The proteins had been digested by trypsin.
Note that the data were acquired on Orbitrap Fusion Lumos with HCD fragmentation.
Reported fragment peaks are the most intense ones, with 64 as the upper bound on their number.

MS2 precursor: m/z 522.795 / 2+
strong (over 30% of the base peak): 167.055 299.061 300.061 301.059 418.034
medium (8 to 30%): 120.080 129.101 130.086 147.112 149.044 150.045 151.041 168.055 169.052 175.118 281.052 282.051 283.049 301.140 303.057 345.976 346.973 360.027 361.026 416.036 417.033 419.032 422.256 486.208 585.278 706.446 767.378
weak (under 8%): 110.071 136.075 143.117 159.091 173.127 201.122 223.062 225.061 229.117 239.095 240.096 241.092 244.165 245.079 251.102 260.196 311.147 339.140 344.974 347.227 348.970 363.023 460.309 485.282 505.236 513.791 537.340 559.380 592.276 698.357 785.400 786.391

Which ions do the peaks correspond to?
y1 = 147.112 | y1-H2O = 129.101 | b6 = 585.278 | y1-NH3 = 130.086 | immonium F = 120.080 | y6 = 706.446 | b8-H2O = 767.378 | b5 = 486.208 | y7++ = 422.256 | b4 = 339.140 | immonium H = 110.071 | y2 = 260.196 | a4 = 311.147 | y3 = 347.227 | b7 = 698.357 | y5 = 559.380 | precursor-H2O++ = 513.791 | y4 = 460.309

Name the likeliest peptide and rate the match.
SGGHFVISIK
Confidence in the match: secure, 99%
Competing matches: none close

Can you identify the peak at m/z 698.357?
You are looking at b7 at m/z 698.357, which corresponds to the first 7 residues (SGGHFVI), charge 1+.

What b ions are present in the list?
b4, b5, b6 and b7.

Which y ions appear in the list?
y1, y2, y3, y4, y5, y6 and y7.